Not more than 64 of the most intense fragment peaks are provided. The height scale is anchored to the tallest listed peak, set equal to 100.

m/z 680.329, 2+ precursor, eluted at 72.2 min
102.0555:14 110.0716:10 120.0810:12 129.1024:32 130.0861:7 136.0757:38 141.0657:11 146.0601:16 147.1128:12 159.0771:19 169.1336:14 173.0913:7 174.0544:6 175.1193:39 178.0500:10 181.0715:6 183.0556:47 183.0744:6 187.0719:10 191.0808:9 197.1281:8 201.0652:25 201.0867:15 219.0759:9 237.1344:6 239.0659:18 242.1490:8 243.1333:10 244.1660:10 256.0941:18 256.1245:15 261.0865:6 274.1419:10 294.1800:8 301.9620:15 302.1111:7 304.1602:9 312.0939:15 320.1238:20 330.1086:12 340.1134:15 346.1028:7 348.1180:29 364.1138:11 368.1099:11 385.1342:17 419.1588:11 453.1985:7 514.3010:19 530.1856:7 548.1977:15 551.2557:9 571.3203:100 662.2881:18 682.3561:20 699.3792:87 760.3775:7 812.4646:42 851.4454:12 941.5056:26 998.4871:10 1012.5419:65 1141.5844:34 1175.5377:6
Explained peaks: 571.3203 y5, 699.3792 y6, 1012.5419 y9, 812.4646 y7, 175.1193 y1, 1141.5844 y10, 348.1180 b2, 941.5056 y8, 320.1238 a2, 682.3561 y6-NH3, 514.3010 y4, 201.0867 int(EA), 548.1977 b4, 102.0555 E immonium, 330.1086 b2-H2O, 419.1588 b3, 243.1333 int(EI), 304.1602 y2, 191.0808 a1, 242.1490 int(IQ), 530.1856 b4-H2O, 173.0913 int(EA-CO)
Hits:
#1 W(diox)EAEIQGPLER (90%)
PTMs: dioxidation on W1 | Intensity explained: 52% | Bond coverage: 9 of 10 | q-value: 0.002 | Measured neutral mass: 1358.643 Da

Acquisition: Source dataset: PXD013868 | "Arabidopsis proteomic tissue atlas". The origin of the sample is Arabidopsis thaliana. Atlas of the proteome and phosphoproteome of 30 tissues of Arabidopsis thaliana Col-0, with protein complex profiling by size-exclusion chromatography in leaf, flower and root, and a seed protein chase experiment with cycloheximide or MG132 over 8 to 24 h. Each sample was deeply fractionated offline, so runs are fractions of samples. The sample: strain: Columbia-0; genotype: wild type. Digestion was done with trypsin. Instrument: Q Exactive HF (fragmentation by HCD).